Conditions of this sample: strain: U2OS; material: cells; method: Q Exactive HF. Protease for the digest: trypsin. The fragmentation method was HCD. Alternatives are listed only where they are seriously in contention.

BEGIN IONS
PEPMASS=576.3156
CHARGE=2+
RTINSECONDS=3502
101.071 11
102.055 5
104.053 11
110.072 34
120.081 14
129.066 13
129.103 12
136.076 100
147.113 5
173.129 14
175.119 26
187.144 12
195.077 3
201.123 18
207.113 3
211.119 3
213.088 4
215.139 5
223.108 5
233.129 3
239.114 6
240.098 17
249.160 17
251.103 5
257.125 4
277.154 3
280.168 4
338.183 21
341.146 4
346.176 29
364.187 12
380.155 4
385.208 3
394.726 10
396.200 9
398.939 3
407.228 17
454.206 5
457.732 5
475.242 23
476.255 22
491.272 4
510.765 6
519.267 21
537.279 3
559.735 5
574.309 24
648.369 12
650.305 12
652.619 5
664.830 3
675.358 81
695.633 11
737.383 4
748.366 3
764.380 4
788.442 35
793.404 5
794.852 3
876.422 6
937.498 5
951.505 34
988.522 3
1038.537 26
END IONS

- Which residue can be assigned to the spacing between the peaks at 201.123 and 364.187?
  The spacing comes out at 163.064. That corresponds to tyrosine (Y), residue mass 163.063.

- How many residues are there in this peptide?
  9 residues.

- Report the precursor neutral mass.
  Multiplying (m/z − 1.00728) by 2 gives a neutral mass of 1150.617 Da.

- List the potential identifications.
  1. LSYLTVHYR, 0.99

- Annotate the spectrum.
  immonium H at 110.072 | immonium Y at 136.076 | a2 at 173.129 | y1 at 175.119 | LT-28 internal at 187.144 | b2 at 201.123 | LT internal at 215.139 | SY-28 internal at 223.108 | YL-28 internal at 249.160 | SY internal at 251.103 | YL internal at 277.154 | y2 at 338.183 | b3-18 at 346.176 | b3 at 364.187 | y6^2 at 394.726 | y3 at 475.242 | y7^2 at 476.255 | y8-18^2 at 510.765 | y4 at 574.309 | y5 at 675.358 | y6 at 788.442 | y7 at 951.505 | y8 at 1038.537

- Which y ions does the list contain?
  y1, y2, y3, y4, y5, y6, y7 and y8.